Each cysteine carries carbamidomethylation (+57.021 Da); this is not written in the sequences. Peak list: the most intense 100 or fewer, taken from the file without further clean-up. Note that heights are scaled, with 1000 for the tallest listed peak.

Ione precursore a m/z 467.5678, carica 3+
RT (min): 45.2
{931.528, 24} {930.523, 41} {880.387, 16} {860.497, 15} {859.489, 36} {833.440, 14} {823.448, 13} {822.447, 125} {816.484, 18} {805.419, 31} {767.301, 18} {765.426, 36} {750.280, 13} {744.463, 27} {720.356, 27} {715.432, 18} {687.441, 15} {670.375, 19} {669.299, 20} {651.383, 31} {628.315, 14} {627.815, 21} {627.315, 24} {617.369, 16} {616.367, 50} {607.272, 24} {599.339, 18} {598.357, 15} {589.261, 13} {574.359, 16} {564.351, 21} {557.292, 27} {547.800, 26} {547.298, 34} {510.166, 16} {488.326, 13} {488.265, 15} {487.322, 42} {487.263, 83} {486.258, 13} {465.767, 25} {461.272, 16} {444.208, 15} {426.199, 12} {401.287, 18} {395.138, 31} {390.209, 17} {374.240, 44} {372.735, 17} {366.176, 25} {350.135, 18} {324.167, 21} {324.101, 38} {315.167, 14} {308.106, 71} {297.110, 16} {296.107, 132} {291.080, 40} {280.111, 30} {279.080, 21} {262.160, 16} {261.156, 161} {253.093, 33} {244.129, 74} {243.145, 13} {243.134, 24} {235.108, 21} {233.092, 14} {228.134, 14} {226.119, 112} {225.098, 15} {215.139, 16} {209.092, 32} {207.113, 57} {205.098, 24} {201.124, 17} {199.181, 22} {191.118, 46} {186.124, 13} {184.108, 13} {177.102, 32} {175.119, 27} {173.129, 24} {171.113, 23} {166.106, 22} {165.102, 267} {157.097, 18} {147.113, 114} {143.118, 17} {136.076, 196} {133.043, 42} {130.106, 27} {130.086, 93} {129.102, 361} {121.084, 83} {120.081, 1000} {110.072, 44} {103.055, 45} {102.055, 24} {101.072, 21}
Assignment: FCYADKELINK (confident, 99%)
Elemental formula: C63H97N15O19S; Error: +0.7 ppm; Residues the ladder does not order: none
Ion assignments:
147.11	y(1)
261.16	y(2)
374.24	y(3)
487.32	y(4)
616.37	y(5)
744.46	y(6)
372.74	y(6) 2+
859.49	y(7)
930.52	y(8)
465.77	y(8) 2+
547.30	y(9) 2+
627.32	y(10) 2+
308.11	b(2)
129.10	y(1)-H2O
130.09	y(1)-NH3
243.15	y(2)-H2O
244.13	y(2)-NH3
598.36	y(5)-H2O
599.34	y(5)-NH3
280.11	a(2)
207.11	internal YA-CO
215.14	internal EL-CO
228.13	internal IN
235.11	internal YA
243.13	internal EL
296.11	internal CY-CO
315.17	internal ADK
324.10	internal CY
350.14	internal YAD
395.14	internal CYA
444.21	internal ADKE
486.26	internal DKEL
510.17	internal CYAD
102.06	E immonium
120.08	F immonium
133.04	C(cam) immonium
136.08	Y immonium
121.08	F immonium isotope
130.11	y(1)-H2O isotope
262.16	y(2) isotope
297.11	internal CY-CO isotope
488.33	y(4) isotope
547.80	y(9) 2+ isotope
617.37	y(5) isotope
627.82	y(10) 2+ isotope
628.32	y(10) 2+ 2nd isotope
860.50	y(7) isotope
931.53	y(8) isotope

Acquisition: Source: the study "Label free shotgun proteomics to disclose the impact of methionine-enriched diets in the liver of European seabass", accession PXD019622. The sample under study is from Dicentrarchus labrax. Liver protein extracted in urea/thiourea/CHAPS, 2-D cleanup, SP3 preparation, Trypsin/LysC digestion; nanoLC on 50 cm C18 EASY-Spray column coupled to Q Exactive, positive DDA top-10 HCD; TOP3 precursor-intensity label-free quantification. Experimental condition: material: liver; time: 85 days of feeding. Digest: trypsin. Instrument used: Q Exactive.